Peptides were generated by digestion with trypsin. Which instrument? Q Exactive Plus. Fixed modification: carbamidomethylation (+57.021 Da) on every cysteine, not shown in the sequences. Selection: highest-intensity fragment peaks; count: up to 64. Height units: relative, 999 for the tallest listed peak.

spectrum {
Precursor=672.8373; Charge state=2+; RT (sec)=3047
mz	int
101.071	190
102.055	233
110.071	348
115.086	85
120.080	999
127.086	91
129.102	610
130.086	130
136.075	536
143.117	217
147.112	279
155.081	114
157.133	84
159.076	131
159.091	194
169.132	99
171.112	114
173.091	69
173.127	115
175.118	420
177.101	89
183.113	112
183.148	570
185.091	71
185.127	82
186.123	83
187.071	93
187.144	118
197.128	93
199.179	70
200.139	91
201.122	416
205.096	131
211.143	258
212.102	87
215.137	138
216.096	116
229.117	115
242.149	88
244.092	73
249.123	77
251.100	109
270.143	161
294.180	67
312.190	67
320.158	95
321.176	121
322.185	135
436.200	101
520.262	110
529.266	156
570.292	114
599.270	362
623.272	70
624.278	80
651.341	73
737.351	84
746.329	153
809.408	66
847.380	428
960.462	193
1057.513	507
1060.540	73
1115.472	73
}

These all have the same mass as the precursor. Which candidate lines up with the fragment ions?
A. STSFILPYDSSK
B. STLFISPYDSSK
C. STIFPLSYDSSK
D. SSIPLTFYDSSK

SSIPLTFYDSSK, labeled D. b and y ion matches: 5 for A, 4 for B, 4 for C and 9 for D.

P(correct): 95%
Interpreted peaks: 120.080 = Imm-F, 129.102 = y1-H2O, 130.086 = y1-NH3, 136.075 = Imm-Y, 147.112 = y1, 270.143 = b3-H2O, 294.180 = internal PLT-H2O, 312.190 = internal PLT, 321.176 = y3, 436.200 = y4, 520.262 = y9-H2O^2, 529.266 = y9^2, 599.270 = y5, 737.351 = internal PLTFYD, 746.329 = y6, 847.380 = y7, 960.462 = y8, 1057.513 = y9